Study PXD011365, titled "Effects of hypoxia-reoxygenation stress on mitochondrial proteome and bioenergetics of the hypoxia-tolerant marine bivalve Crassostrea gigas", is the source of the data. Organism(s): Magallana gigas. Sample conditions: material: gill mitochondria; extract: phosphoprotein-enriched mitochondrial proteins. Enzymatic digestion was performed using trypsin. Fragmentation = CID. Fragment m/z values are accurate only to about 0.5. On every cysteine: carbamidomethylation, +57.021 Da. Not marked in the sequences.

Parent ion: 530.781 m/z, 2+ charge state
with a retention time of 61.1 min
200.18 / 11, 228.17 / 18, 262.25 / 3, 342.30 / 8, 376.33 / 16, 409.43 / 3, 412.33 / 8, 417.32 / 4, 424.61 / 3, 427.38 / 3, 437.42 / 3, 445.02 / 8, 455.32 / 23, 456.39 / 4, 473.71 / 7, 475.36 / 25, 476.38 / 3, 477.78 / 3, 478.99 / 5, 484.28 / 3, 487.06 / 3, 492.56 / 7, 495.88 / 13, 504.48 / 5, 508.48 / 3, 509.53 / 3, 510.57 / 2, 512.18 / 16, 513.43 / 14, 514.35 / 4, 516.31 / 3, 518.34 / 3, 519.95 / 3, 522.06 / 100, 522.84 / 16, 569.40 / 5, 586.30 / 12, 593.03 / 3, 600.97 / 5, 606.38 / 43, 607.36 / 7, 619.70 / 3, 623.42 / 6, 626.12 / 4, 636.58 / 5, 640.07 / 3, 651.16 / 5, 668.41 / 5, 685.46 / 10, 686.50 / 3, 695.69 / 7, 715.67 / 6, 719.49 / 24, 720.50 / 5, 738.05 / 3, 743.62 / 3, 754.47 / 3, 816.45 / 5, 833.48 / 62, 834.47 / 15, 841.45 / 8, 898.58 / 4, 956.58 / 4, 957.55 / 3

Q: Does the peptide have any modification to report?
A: No, none.

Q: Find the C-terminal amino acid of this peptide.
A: Arginine (R)

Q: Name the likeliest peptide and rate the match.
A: NLNLMVNSR
Estimated confidence: confident

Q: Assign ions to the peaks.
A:
a2	200.18
b2	228.17
y2	262.25
b3	342.30
y3	376.33
y7^2	417.32
a4	427.38
b4-H2O	437.42
b4	455.32
b4+i	456.39
y4	475.36
y4+i	476.38
p-H2O^2	522.06
b5-NH3	569.40
b5	586.30
y5	606.38
y5+i	607.36
b6-NH3	668.41
b6	685.46
b6+i	686.50
y6	719.49
y6+i	720.50
y7-NH3	816.45
y7	833.48
y7+i	834.47

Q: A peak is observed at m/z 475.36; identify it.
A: Peak at m/z 475.36, assigned y4: the last 4 residues (VNSR), charge 1+.

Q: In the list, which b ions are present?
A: b2, b3, b4, b5 and b6.

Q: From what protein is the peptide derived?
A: Spectrin beta chain (CGI_10013845, K1QFR9), residues 1891 to 1899 (shared; other genes: 1).

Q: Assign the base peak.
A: For m/z 522.06, the assignment is p-H2O^2: the whole peptide after loss of water.